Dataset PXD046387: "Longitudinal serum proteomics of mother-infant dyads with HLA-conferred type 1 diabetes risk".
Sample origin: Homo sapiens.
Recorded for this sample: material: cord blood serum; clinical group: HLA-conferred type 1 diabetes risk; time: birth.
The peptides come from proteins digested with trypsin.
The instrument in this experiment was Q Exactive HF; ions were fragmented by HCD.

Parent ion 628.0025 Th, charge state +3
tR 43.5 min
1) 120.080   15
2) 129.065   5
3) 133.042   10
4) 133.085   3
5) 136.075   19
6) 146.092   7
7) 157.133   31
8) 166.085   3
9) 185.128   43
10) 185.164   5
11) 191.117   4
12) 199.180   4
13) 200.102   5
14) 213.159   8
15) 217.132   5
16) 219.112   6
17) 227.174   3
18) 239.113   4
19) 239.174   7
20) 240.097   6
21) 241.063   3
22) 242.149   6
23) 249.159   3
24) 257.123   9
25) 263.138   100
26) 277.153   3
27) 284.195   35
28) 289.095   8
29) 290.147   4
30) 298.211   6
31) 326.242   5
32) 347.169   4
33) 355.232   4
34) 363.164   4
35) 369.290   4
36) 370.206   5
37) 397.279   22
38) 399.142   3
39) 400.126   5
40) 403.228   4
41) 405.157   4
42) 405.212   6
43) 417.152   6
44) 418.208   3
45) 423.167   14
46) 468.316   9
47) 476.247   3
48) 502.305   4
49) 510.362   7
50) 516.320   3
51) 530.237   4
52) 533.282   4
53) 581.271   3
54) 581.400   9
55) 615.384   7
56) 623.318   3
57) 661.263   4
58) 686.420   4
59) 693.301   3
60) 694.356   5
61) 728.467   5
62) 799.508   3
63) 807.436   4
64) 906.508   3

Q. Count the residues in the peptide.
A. Residues: 16.

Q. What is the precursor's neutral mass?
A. 1880.986 Da, the result of (m/z minus 1.00728) times 3.

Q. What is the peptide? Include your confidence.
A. ALVLIAFAQYLQQC(+57.02)PF
Conf.: secure, 99%

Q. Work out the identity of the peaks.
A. 166.09 -> y1, 263.14 -> y2, 423.17 -> y3, 185.13 -> b2, 284.20 -> b3, 397.28 -> b4, 510.36 -> b5, 581.40 -> b6, 728.47 -> b7, 799.51 -> b8, 405.16 -> y3-H2O, 157.13 -> a2, 185.16 -> int LV-CO, 191.12 -> int AF-CO, 199.18 -> int LI-CO, 200.10 -> int AQ, 213.16 -> int LV, 219.11 -> int AF, 227.17 -> int LI, 242.15 -> int LQ, 249.16 -> int YL-CO, 257.12 -> int QQ, 277.15 -> int YL, 289.10 -> int QC(+57.02), 290.15 -> int AFA, 298.21 -> int LIA, 326.24 -> int LVL, 347.17 -> int FAQ, 363.16 -> int AQY, 370.21 -> int LQQ, 405.21 -> int QYL, 417.15 -> int QQC(+57.02), 418.21 -> int AFAQ, 476.25 -> int AQYL, 530.24 -> int LQQC(+57.02), 120.08 -> imm(F), 133.04 -> imm(C(cam)), 136.08 -> imm(Y)

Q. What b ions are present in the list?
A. b2, b3, b4, b5, b6, b7 and b8.

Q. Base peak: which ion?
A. The peak at m/z 263.138 is assigned to y2, which represents the last 2 residues (PF), charge 1+.

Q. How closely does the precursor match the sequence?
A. Calculated m/z: 628.0026; error: -0.1 ppm.

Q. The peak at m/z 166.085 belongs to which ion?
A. The signal at m/z 166.085 is annotated y1: the last residue (F), charge 1+.